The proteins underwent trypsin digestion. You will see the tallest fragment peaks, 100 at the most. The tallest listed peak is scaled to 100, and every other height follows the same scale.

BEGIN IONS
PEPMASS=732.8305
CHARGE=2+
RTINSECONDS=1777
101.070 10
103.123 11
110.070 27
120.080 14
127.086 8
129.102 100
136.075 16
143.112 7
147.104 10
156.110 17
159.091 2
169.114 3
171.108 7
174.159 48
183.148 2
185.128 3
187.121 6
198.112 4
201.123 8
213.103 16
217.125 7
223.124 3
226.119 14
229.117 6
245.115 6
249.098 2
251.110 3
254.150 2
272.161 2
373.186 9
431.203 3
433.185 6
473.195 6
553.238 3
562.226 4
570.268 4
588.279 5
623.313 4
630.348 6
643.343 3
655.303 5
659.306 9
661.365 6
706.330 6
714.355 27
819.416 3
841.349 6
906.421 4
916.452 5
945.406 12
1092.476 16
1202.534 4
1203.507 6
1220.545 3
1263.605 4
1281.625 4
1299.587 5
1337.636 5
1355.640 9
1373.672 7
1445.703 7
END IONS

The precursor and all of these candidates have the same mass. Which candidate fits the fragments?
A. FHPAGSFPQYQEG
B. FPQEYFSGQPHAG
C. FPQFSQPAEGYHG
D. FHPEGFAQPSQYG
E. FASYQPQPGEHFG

Option C. Ion matches (b and y): 1 for A, 4 for B, 7 for C, 1 for D and 1 for E.

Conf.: secure
Explained peaks:
101.070  Imm-Q
110.070  Imm-H
120.080  Imm-F
136.075  Imm-Y
373.186  b3
433.185  y4
562.226  y5
588.279  internal PQFSQ
659.306  y12^2+
841.349  y8-NH3
945.406  y9
1092.476  y10
1202.534  y11-H2O
1203.507  y11-NH3
1220.545  y11
1299.587  y12-H2O